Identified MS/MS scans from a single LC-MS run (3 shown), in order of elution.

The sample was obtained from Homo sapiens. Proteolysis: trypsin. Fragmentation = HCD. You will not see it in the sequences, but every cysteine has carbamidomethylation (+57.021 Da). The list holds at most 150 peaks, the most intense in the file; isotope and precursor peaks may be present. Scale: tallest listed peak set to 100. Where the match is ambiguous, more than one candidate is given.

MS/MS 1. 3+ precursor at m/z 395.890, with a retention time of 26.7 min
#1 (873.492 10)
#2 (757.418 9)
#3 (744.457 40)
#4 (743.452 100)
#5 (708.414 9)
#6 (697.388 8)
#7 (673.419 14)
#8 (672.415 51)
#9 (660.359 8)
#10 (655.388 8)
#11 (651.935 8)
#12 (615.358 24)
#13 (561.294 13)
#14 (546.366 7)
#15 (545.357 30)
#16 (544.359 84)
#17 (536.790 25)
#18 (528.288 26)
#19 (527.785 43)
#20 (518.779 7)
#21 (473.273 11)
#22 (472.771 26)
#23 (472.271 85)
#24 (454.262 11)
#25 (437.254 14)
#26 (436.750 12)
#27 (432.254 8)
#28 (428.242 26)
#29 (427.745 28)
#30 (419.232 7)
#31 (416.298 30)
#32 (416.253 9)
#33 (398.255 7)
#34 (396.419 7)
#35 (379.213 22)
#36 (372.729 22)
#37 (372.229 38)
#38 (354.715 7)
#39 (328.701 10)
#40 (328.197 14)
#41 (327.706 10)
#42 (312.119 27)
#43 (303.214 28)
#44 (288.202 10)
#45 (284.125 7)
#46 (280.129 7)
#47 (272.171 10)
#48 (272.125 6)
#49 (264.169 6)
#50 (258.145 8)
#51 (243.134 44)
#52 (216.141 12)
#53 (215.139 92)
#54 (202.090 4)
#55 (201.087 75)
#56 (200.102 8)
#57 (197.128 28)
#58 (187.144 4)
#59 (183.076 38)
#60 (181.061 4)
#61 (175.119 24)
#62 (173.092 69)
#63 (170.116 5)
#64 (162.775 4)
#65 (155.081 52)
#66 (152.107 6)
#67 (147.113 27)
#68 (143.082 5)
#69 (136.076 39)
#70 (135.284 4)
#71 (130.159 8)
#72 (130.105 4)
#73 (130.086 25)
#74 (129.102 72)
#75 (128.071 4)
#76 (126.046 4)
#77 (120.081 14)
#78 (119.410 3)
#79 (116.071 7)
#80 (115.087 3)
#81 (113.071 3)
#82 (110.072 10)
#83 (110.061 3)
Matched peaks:
m/z 147.11: y(1)+
m/z 303.21: y(2)+
m/z 416.30: y(3)+
m/z 544.36: y(4)+
m/z 672.42: y(5)+
m/z 743.45: y(6)+
m/z 372.23: y(6)++
m/z 436.75: y(7)++
m/z 472.27: y(8)++
m/z 536.79: y(9)++
m/z 243.13: b(2)+
m/z 129.10: y(1)-H2O+
m/z 130.09: y(1)-NH3+
m/z 264.17: y(4)-NH3++
m/z 655.39: y(5)-NH3+
m/z 328.20: y(5)-NH3++
m/z 427.75: y(7)-H2O++
m/z 527.79: y(9)-H2O++
m/z 215.14: a(2)+
m/z 173.09: Q[+0.9840]A-CO internal
m/z 200.10: AQ internal
m/z 201.09: Q[+0.9840]A internal
m/z 272.13: AEA internal
m/z 130.11: y(1)-H2O+ isotope
m/z 202.09: Q[+0.9840]A internal isotope
m/z 216.14: a(2)+ isotope
m/z 328.70: y(5)-NH3++ isotope
m/z 372.73: y(6)++ isotope
m/z 428.24: y(7)-H2O++ isotope
m/z 437.25: y(7)++ isotope
m/z 472.77: y(8)++ isotope
m/z 473.27: y(8)++ 2nd isotope
m/z 528.29: y(9)-H2O++ isotope
m/z 673.42: y(5)+ isotope
m/z 744.46: y(6)+ isotope
Proposed peptide: LQ[+0.9840]AEAQQLRK [confident, 99%]
Explained intensity: 68%
Cleavages seen: 9 of 9
Stretches of unproven order: none

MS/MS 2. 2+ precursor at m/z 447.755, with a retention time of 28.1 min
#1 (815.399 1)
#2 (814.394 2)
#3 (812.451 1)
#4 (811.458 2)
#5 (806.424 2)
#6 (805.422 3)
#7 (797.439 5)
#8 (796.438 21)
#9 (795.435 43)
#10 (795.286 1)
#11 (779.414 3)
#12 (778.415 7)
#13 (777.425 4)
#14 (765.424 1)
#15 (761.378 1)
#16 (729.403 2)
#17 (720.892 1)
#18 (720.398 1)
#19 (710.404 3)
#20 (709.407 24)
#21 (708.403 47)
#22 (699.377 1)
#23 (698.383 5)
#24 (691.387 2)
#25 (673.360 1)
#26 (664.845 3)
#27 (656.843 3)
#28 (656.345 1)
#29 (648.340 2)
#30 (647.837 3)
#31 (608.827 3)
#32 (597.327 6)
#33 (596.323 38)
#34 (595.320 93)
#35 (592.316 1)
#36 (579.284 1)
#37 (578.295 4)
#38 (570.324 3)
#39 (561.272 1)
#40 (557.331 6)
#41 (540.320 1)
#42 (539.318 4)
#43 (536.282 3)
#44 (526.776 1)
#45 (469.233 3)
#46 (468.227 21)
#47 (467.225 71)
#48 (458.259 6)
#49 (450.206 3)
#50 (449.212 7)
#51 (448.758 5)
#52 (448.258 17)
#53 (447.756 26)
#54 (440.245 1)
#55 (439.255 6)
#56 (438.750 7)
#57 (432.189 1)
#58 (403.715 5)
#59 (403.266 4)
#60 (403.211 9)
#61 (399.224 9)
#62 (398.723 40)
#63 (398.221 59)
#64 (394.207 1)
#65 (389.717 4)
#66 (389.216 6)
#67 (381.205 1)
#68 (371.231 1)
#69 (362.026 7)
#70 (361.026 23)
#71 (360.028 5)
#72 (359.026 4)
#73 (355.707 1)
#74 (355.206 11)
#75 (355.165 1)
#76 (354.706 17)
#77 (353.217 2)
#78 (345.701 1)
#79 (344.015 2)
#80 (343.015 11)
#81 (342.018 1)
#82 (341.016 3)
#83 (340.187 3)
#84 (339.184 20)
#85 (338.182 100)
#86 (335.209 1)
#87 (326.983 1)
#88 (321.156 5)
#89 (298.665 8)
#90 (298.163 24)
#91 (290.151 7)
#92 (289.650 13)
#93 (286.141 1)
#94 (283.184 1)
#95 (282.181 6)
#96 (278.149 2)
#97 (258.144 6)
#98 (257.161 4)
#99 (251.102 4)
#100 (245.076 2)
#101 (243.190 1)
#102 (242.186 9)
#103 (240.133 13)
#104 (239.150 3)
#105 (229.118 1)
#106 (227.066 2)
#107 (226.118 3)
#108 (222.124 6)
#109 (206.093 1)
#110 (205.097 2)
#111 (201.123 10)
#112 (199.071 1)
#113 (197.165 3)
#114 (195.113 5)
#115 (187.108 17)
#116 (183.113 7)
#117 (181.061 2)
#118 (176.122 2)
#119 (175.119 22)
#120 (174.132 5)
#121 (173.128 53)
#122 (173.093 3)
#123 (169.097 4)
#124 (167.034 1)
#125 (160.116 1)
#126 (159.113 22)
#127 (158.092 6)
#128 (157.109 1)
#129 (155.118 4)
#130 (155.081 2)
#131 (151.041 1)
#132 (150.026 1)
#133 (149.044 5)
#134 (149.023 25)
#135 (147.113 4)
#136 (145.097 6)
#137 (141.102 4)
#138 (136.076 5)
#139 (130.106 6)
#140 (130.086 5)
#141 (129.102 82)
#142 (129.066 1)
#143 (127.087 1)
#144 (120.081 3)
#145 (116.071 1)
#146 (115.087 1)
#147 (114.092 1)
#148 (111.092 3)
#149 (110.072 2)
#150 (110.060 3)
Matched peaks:
m/z 175.12: y(1)+
m/z 338.18: y(2)+
m/z 467.23: y(3)+
m/z 595.32: y(4)+
m/z 298.16: y(4)++
m/z 708.40: y(5)+
m/z 354.71: y(5)++
m/z 795.44: y(6)+
m/z 398.22: y(6)++
m/z 187.11: b(2)+
m/z 557.33: b(5)+
m/z 720.40: b(6)+
m/z 157.11: y(1)-H2O+
m/z 158.09: y(1)-NH3+
m/z 321.16: y(2)-NH3+
m/z 449.21: y(3)-H2O+
m/z 578.30: y(4)-NH3+
m/z 289.65: y(4)-NH3++
m/z 345.70: y(5)-H2O++
m/z 777.43: y(6)-H2O+
m/z 778.42: y(6)-NH3+
m/z 389.22: y(6)-H2O++
m/z 169.10: b(2)-H2O+
m/z 282.18: b(3)-H2O+
m/z 539.32: b(5)-H2O+
m/z 159.11: a(2)+
m/z 438.75: parent-H2O++
m/z 447.76: parent++
m/z 173.13: SL-CO internal
m/z 183.11: SL-H2O internal
m/z 201.12: SL internal
m/z 240.13: KE-H2O internal
m/z 242.19: LK internal
m/z 258.14: KE internal
m/z 353.22: LKE-H2O internal
m/z 371.23: LKE internal
m/z 458.26: SLKE internal
m/z 136.08: imm Y
m/z 160.12: a(2)+ isotope
m/z 174.13: SL-CO internal isotope
m/z 176.12: y(1)+ isotope
m/z 243.19: LK internal isotope
m/z 283.18: b(3)-H2O+ isotope
m/z 290.15: y(4)-NH3++ isotope
m/z 298.67: y(4)++ isotope
m/z 339.18: y(2)+ isotope
m/z 340.19: y(2)+ 2nd isotope
m/z 355.21: y(5)++ isotope
m/z 355.71: y(5)++ 2nd isotope
m/z 389.72: y(6)-H2O++ isotope
m/z 398.72: y(6)++ isotope
m/z 399.22: y(6)++ 2nd isotope
m/z 439.26: parent-H2O++ isotope
m/z 448.26: parent++ isotope
m/z 448.76: parent++ 2nd isotope
m/z 468.23: y(3)+ isotope
m/z 469.23: y(3)+ 2nd isotope
m/z 540.32: b(5)-H2O+ isotope
m/z 596.32: y(4)+ isotope
m/z 597.33: y(4)+ 2nd isotope
m/z 709.41: y(5)+ isotope
m/z 710.40: y(5)+ 2nd isotope
m/z 779.41: y(6)-NH3+ isotope
m/z 796.44: y(6)+ isotope
m/z 797.44: y(6)+ 2nd isotope
Proposed peptide: VSLKEYR [confident, 99%]
Explained intensity: 74%
Cleavages seen: 6 of 6
Stretches of unproven order: none

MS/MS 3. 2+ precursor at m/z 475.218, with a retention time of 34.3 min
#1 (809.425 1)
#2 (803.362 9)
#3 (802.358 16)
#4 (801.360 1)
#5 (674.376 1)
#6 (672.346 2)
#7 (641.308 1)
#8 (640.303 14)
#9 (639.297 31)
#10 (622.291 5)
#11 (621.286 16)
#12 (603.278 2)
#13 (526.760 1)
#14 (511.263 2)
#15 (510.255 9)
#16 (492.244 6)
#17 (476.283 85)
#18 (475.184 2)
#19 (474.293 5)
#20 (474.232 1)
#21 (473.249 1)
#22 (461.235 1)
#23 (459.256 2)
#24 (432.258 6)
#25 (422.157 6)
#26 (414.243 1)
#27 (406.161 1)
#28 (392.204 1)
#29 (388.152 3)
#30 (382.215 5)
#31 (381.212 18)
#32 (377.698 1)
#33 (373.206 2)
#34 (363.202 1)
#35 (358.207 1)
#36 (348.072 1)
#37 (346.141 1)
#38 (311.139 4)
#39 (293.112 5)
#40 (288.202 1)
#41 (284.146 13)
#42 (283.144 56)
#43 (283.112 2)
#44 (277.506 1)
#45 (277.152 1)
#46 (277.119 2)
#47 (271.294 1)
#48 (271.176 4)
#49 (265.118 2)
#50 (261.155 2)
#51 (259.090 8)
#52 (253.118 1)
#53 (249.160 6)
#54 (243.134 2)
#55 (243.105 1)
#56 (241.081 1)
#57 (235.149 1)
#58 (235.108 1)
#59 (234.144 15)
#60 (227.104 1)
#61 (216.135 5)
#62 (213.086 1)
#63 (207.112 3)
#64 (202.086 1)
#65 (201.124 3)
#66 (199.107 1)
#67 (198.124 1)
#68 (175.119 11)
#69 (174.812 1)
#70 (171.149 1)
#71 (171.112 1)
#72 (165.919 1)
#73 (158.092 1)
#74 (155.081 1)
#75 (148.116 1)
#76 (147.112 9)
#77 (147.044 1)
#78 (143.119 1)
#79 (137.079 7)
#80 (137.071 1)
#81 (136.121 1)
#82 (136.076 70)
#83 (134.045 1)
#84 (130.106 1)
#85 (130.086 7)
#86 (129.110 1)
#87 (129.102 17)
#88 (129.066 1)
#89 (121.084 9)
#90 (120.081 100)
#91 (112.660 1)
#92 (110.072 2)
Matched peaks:
m/z 147.11: y(1)+
m/z 234.14: y(2)+
m/z 381.21: y(3)+
m/z 510.26: y(4)+
m/z 639.30: y(5)+
m/z 802.36: y(6)+
m/z 311.14: b(2)+
m/z 129.10: y(1)-H2O+
m/z 130.09: y(1)-NH3+
m/z 216.14: y(2)-H2O+
m/z 363.20: y(3)-H2O+
m/z 492.24: y(4)-H2O+
m/z 621.29: y(5)-H2O+
m/z 283.14: a(2)+
m/z 207.11: FS-CO internal
m/z 235.11: FS internal
m/z 241.08: EQ[+0.9840]-H2O internal
m/z 259.09: EQ[+0.9840] internal
m/z 265.12: YE-CO internal
m/z 277.12: Q[+0.9840]F internal
m/z 293.11: YE internal
m/z 388.15: EQ[+0.9840]F-H2O internal
m/z 406.16: EQ[+0.9840]F internal
m/z 422.16: YEQ[+0.9840] internal
m/z 120.08: imm F
m/z 136.08: imm Y
m/z 121.08: imm F isotope
m/z 130.11: y(1)-H2O+ isotope
m/z 137.08: imm Y isotope
m/z 148.12: y(1)+ isotope
m/z 235.15: y(2)+ isotope
m/z 284.15: a(2)+ isotope
m/z 382.22: y(3)+ isotope
m/z 511.26: y(4)+ isotope
m/z 622.29: y(5)-H2O+ isotope
m/z 640.30: y(5)+ isotope
m/z 641.31: y(5)+ 2nd isotope
m/z 803.36: y(6)+ isotope
Proposed peptide: FYEQ[+0.9840]FSK [confident, 99%]
Explained intensity: 74%
Cleavages seen: 6 of 6
Stretches of unproven order: none